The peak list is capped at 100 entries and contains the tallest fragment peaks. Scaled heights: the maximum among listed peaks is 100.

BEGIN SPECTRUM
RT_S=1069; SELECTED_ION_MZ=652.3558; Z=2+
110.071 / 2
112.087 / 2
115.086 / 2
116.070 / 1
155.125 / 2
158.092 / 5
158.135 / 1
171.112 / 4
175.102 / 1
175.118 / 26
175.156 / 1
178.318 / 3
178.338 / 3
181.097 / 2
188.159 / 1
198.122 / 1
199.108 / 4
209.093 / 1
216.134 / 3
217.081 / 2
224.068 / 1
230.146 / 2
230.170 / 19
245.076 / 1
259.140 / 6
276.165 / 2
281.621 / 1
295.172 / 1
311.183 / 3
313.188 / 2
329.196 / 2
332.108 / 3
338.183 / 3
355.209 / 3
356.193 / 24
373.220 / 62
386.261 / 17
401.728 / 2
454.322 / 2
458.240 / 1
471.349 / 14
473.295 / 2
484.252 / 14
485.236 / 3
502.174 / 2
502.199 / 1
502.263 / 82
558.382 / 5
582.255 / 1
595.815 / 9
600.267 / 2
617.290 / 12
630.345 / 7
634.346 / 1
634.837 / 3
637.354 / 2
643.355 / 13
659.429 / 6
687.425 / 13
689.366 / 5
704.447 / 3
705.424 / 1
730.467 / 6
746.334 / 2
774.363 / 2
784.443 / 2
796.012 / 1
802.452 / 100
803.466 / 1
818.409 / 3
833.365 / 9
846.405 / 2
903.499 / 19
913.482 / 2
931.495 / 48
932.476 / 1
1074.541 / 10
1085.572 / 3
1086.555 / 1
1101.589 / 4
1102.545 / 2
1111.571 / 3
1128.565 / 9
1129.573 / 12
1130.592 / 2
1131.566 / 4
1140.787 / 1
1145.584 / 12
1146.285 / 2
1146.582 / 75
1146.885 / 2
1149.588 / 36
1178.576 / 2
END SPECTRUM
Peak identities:
- 112.087: immonium R-NH3
- 158.092: y1-NH3
- 171.112: internal PT-CO
- 175.118: y1
- 181.097: internal PT-H2O
- 199.108: internal PT
- 217.081: internal SE
- 230.170: intact tag
- 245.076: internal ED
- 259.140: y2-NH3
- 276.165: y2
- 332.108: internal SED
- 355.209: y3-H2O
- 356.193: y3-NH3
- 373.220: y3
- 401.728: b5 2+
- 454.322: b2-NH3
- 471.349: b2
- 484.252: y4-H2O
- 485.236: y4-NH3
- 502.263: y4
- 558.382: b3
- 595.815: y8 2+
- 600.267: y5-NH3
- 617.290: y5
- 643.355: p-H2O 2+
- 659.429: a4
- 687.425: b4
- 689.366: internal K[+229.1629]SED
- 746.334: y6
- 784.443: b5-H2O
- 802.452: b5
- 833.365: y7
- 903.499: a6
- 913.482: b6-H2O
- 931.495: b6
Candidate: LK[+229.1629]SEDEPTR
Estimated confidence: 99%
Elemental formula: C52[13C]4H95N14[15N]O20 | Mass error: -0.9 ppm | Explained intensity: 66% | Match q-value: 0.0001 | Neutral mass: 1302.697 Da

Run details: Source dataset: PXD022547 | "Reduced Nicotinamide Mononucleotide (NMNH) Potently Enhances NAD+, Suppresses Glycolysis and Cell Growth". Origin (species): Homo sapiens. Sample conditions: material: cultured cells. Proteins were proteolysed with trypsin. Note that the data were acquired on Orbitrap Fusion Lumos with HCD fragmentation.